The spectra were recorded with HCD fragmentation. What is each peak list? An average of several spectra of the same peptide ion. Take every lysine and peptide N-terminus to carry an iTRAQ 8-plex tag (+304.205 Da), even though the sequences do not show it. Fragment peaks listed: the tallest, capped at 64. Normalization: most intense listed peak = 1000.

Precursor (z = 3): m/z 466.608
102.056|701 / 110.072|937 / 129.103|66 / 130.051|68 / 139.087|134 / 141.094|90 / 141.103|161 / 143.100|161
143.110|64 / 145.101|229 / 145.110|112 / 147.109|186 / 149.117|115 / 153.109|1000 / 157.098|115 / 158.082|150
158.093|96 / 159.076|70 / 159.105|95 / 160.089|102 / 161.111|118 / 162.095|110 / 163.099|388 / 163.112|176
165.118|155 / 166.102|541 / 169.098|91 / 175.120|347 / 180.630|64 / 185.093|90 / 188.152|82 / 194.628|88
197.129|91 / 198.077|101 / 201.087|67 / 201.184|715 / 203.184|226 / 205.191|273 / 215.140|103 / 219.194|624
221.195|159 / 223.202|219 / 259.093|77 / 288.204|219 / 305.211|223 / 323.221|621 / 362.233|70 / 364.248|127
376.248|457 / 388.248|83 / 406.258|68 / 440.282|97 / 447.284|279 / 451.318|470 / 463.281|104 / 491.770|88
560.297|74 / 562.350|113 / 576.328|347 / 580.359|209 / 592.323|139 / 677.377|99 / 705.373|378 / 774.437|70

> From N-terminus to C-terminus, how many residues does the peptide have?
A total of 7 residues.

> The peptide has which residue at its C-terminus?
K, lysine.

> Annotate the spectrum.
451.318 (y1), 580.359 (y2), 376.248 (b1), 447.284 (b2), 576.328 (b3), 705.373 (b4), 562.350 (y2-H2O), 677.377 (a4), 102.056 (immonium E), 305.211 (whole tag)

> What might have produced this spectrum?
AAEELEK
Reliability: confident, 99%
Other contenders: n/a

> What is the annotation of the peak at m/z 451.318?
The ion observed at m/z 451.318 is y1. It represents the last residue (K), charge 1+.

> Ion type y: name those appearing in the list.
y1 and y2.